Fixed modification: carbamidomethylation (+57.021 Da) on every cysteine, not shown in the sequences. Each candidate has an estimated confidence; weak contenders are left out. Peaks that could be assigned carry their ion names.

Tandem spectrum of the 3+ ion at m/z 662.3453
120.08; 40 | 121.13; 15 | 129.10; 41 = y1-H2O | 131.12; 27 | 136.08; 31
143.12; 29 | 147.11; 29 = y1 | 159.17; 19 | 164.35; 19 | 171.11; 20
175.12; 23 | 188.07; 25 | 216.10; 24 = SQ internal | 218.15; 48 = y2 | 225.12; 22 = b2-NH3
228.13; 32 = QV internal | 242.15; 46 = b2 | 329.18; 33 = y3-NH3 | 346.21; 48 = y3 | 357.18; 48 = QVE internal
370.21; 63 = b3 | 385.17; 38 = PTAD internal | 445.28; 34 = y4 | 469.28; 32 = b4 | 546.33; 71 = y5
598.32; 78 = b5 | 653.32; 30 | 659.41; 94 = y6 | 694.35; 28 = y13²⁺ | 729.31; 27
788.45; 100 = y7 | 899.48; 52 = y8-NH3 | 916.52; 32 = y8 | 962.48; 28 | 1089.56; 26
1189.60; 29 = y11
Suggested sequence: LQQVEPTADSQELTVQAK (prob. 0.99)
Formula: C84H141N23O32
Mass error: +1.4 ppm
Share of listed intensity explained: 74%
Cleavages seen: 13 of 17
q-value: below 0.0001
Residues the ladder does not order: L1-Q2, P6-T7, A8-S10

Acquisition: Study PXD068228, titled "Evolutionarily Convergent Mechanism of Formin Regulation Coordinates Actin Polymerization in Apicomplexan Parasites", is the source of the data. The specimen is from Toxoplasma gondii ME49. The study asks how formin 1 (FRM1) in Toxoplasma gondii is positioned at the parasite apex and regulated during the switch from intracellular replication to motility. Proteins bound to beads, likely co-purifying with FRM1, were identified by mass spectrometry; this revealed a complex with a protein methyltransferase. Sample conditions: strain: ME49; extract: in-gel tryptic digest. Digest: trypsin. The mass spectrometer used for acquisition was Orbitrap Eclipse.